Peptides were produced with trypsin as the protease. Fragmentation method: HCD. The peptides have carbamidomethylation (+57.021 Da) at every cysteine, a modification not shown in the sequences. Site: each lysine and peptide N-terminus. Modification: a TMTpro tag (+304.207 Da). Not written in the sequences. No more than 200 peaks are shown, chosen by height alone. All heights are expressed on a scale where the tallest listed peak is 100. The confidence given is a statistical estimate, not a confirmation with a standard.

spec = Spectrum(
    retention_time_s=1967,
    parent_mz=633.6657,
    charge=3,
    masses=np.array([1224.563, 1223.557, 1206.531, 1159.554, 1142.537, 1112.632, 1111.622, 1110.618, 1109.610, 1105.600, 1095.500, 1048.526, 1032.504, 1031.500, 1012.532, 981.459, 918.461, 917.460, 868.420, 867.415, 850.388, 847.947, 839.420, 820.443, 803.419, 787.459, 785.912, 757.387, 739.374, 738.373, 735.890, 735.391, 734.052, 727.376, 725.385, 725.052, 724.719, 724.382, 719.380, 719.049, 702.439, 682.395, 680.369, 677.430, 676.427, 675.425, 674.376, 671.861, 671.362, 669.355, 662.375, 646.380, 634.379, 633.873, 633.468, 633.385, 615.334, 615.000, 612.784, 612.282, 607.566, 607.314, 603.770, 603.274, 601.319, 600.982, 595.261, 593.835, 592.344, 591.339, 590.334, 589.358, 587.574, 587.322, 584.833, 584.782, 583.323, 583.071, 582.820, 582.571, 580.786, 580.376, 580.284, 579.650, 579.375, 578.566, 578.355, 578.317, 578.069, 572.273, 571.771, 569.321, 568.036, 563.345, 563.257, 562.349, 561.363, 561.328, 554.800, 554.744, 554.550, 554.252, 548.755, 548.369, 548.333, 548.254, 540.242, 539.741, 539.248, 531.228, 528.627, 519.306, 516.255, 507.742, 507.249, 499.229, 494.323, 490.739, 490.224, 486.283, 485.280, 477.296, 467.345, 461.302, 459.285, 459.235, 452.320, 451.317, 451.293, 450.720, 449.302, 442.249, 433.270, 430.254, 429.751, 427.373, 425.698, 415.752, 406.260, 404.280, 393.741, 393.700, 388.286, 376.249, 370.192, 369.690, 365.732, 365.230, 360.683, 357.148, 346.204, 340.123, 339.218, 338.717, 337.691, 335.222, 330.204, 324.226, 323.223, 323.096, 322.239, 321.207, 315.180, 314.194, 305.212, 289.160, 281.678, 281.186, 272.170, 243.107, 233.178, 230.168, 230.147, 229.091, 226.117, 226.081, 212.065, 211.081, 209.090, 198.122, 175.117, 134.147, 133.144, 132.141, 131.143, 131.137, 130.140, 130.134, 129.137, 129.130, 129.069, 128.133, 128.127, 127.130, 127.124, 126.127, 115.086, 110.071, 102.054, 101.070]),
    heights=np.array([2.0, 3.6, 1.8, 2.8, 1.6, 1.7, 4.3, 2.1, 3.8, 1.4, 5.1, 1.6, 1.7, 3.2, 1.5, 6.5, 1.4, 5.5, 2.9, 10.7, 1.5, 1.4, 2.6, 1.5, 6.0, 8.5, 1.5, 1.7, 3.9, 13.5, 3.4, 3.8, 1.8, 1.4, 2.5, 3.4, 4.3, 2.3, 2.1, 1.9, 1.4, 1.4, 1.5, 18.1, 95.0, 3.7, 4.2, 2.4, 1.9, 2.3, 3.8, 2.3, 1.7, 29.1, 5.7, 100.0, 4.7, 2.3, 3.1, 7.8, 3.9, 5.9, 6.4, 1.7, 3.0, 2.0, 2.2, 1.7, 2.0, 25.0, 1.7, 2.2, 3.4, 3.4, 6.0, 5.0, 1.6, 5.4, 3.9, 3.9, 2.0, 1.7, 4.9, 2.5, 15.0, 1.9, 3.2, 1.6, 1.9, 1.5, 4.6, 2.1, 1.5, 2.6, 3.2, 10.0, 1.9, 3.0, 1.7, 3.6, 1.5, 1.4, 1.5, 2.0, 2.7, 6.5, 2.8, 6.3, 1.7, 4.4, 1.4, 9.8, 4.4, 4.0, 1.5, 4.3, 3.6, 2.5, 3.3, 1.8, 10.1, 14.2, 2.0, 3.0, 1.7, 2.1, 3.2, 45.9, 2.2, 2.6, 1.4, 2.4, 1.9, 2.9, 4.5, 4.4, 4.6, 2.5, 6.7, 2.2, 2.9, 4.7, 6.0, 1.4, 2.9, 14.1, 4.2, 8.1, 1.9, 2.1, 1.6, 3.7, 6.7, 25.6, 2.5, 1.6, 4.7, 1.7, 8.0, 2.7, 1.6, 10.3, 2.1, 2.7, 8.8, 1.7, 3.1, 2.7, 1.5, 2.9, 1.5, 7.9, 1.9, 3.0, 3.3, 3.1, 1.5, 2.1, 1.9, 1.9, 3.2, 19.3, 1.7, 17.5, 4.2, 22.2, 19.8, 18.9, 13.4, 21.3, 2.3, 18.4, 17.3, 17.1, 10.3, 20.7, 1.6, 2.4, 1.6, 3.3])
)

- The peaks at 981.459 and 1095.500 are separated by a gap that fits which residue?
  They sit 114.041 apart, and that matches asparagine (N) (residue mass 114.043).

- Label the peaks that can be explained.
  451.32: y1 +K
579.38: y2 +Q
676.43: y3 +P
338.72: y3^2
406.26: b1 +T
477.30: b2 +A
591.34: b3 +N
738.37: b4 +M[+15.9949]
867.42: b5 +E
981.46: b6 +N
1095.50: b7 +N
1223.56: b8 +Q
561.36: y2-18
562.35: y2-17
281.68: y2-17^2
330.20: y3-17^2
787.46: y4-17
459.29: b2-18
674.38: b4-64
803.42: b5-64
850.39: b5-17
917.46: b6-64
1031.50: b7-64
1159.55: b8-64
1206.53: b8-17
449.30: a2
563.35: a3
839.42: a5
198.12: internal-QP-28
226.12: internal-QP
229.09: internal-NN
243.11: internal-NQ
357.15: internal-NNQ
101.07: Q immonium
102.05: E immonium
305.21: whole tag
126.13: reporter
127.12: reporter
127.13: reporter
128.13: reporter
128.13: reporter
129.13: reporter
129.14: reporter
130.13: reporter
130.14: reporter
131.14: reporter
131.14: reporter
132.14: reporter
133.14: reporter
134.15: reporter
339.22: y3^2 iso1
452.32: y1 iso1
580.38: y2 iso1
592.34: b3 iso1
677.43: y3 iso1
739.37: b4 iso1
868.42: b5 iso1
918.46: b6-64 iso1
1032.50: b7-64 iso1
1224.56: b8 iso1

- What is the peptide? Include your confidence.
  1) TANM[+15.9949]ENNQPQK 99%

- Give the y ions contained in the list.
  y1, y2 and y3.

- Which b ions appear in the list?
  b1, b2, b3, b4, b5, b6, b7 and b8.